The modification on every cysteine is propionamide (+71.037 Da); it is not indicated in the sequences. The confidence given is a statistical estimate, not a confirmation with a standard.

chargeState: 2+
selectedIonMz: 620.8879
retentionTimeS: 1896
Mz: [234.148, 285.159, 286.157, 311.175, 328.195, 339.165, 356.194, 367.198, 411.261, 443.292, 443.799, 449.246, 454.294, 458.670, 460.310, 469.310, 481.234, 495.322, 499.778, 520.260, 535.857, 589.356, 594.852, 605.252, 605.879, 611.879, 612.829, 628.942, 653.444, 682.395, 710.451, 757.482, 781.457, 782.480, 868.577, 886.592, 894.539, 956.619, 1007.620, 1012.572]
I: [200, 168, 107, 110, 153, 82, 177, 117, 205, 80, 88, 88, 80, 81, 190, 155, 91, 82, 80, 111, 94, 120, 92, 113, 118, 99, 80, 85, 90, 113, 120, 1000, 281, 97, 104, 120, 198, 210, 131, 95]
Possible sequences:
* GNLAKPTVIISK (99%)
Modified residues: none
Elemental formula: C56H101N15O16
Calculated monoisotopic mass: 1239.7551 Da
Bonds covered: 7 of 11
Protein: Myelin P2 protein (PMP2, P02689)
Stretches of unproven order: G1-L3, P6-T7, S11-K12
What each peak is: y_2 = 234.15, b_3 = 285.16, a_4 = 328.20, b_4-NH3 = 339.17, b_4 = 356.19, internal PTVI = 411.26, y_8++ = 443.29, y_4 = 460.31, p-H2O++ = 611.88, b_7 = 682.40, y_7 = 757.48, b_8 = 781.46, b_9 = 894.54, y_9 = 956.62, b_10 = 1007.62

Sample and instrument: Taxonomy: Homo sapiens. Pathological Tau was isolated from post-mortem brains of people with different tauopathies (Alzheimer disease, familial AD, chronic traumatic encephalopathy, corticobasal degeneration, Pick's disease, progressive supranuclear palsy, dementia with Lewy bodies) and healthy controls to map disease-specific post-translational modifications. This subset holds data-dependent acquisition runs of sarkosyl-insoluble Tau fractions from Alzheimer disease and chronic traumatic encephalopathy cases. Conditions of this sample: material: cerebral cortex; clinical group: Alzheimer disease; extract: sarkosyl-insoluble fraction. The proteins were cleaved with trypsin. Acquired on timsTOF Pro.